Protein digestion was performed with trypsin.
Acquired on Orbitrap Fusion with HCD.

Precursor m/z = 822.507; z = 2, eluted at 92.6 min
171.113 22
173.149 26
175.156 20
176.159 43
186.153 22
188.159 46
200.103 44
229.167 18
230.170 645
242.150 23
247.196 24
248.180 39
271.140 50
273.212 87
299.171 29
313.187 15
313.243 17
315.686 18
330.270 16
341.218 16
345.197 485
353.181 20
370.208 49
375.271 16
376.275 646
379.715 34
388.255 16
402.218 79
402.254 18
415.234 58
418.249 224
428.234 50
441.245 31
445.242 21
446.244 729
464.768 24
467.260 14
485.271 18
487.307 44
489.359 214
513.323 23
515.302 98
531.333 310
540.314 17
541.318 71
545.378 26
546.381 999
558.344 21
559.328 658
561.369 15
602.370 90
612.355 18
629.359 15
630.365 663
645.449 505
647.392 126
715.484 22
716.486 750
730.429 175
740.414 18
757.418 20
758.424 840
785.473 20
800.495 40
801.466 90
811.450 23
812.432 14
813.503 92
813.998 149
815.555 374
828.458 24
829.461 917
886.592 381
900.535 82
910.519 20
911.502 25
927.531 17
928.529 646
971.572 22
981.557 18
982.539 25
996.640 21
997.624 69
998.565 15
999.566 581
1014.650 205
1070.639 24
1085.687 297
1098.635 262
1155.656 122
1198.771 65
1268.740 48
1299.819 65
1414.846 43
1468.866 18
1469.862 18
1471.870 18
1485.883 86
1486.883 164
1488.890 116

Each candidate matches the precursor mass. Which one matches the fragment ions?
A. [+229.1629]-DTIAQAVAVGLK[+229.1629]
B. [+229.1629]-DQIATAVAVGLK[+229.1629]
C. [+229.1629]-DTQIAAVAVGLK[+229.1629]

A fits best.

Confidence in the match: very high
Peak assignments:
* 171.113 = int. AV
* 200.103 = int. AQ
* 230.170 = whole tag
* 242.150 = int. AVA
* 271.140 = int. AQA
* 299.171 = int. QAV
* 313.187 = int. IAQ
* 341.218 = int. AVAV
* 345.197 = b1
* 370.208 = int. AQAV
* 376.275 = y1
* 418.249 = a2
* 428.234 = b2-H2O
* 446.244 = b2
* 489.359 = y2
* 531.333 = a3
* 541.318 = b3-H2O
* 546.381 = y3
* 559.328 = b3
* 602.370 = a4
* 612.355 = b4-H2O
* 630.365 = b4
* 645.449 = y4
* 716.486 = y5
* 730.429 = a5
* 740.414 = b5-H2O
* 758.424 = b5
* 801.466 = a6
* 811.450 = b6-H2O
* 812.432 = b6-NH3
* 813.503 = precursor-H2O++
* 813.998 = precursor-NH3++
* 815.555 = y6
* 829.461 = b6
* 886.592 = y7
* 900.535 = a7
* 910.519 = b7-H2O
* 911.502 = b7-NH3
* 928.529 = b7
* 971.572 = a8
* 981.557 = b8-H2O
* 982.539 = b8-NH3
* 997.624 = y8-NH3
* 999.566 = b8
* 1014.650 = y8
* 1070.639 = a9
* 1085.687 = y9
* 1098.635 = b9
* 1155.656 = b10
* 1198.771 = y10
* 1268.740 = b11
* 1299.819 = y11